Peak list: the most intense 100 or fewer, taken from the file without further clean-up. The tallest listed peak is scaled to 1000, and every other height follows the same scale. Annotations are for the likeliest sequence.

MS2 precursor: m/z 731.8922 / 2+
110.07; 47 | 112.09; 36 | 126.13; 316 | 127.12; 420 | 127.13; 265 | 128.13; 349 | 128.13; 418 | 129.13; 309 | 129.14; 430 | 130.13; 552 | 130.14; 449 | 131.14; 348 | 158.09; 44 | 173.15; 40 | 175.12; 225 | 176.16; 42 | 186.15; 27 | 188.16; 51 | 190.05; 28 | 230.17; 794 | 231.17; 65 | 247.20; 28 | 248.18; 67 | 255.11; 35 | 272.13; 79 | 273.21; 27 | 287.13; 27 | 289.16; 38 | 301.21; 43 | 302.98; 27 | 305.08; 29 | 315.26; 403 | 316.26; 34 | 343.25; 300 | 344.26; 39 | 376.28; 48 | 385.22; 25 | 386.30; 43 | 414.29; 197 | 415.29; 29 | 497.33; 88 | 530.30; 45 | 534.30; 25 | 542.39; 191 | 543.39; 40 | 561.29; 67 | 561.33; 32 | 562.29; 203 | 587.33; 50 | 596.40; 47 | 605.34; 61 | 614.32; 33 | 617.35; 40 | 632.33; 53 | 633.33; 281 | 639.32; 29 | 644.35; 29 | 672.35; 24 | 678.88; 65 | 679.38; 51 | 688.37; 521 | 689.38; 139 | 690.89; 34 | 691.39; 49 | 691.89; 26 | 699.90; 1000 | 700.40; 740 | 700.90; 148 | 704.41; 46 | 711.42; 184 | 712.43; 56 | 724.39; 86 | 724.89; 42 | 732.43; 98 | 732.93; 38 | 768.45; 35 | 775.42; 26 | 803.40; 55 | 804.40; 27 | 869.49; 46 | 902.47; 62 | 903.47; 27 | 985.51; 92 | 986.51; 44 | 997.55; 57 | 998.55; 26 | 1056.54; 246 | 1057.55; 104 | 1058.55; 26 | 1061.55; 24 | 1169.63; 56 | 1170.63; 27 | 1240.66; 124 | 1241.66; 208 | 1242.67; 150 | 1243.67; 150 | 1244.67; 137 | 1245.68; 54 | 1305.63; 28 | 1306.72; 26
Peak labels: 112.09 is Imm-R-17, 126.13 is reporter ion, 127.12 is reporter ion, 127.13 is reporter ion, 128.13 is reporter ion, 128.13 is reporter ion, 129.13 is reporter ion, 129.14 is reporter ion, 130.13 is reporter ion, 130.14 is reporter ion, 131.14 is reporter ion, 158.09 is y1-17, 175.12 is y1, 230.17 is tag ion, 231.17 is tag ion isotope, 272.13 is y2-17, 287.13 is internal GTQ, 289.16 is y2, 315.26 is a1, 316.26 is a1 isotope, 343.25 is b1, 344.26 is b1 isotope, 385.22 is y3-17, 386.30 is a2, 414.29 is b2, 415.29 is b2 isotope, 497.33 is b3-64, 530.30 is y4, 561.33 is b3, 596.40 is b4-64, 614.32 is y5-17, 688.37 is y6, 689.38 is y6 isotope, 699.90 is p-64(2+), 700.40 is p-64(2+) isotope, 700.90 is p-64(2+) 2nd isotope, 711.42 is b5-64, 712.43 is b5-64 isotope, 768.45 is b6-64, 775.42 is b5, 803.40 is y7, 804.40 is y7 isotope, 869.49 is b7-64, 902.47 is y8, 903.47 is y8 isotope, 985.51 is y9-64, 986.51 is y9-64 isotope, 997.55 is b8-64, 998.55 is b8-64 isotope, 1056.54 is y10-64, 1057.55 is y10-64 isotope, 1058.55 is y10-64 2nd isotope, 1061.55 is b8
Possible identities:
1. [TMT6plex]-IAM[Oxidation]VDGTQINR - near certain, 99%
Modifications: a TMT 6/10/11-plex tag on the N-terminus and oxidation on M3; Formula: C58[13C]4H108N17[15N]O20S; Calculated mass: 1461.7813 Da; Matched intensity: 76%; From protein: Voltage-dependent L-type calcium channel subunit alpha (CACNA1S, A0A9L0TDV1); Location: 1333-1343; Taxon: Equus caballus; Residues the ladder does not order: G6-T7

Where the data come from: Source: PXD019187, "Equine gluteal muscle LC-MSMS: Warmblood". Sampled organism(s): Equus caballus. The sample: strain: Warmblood; material: gluteus medius muscle; mixed groups: myofibrillar myopathy and control horses in one TMT10 set; extract: RIPA buffer protein extract, tryptic peptides. The digestion used trypsin. MS instrument: Q Exactive HF.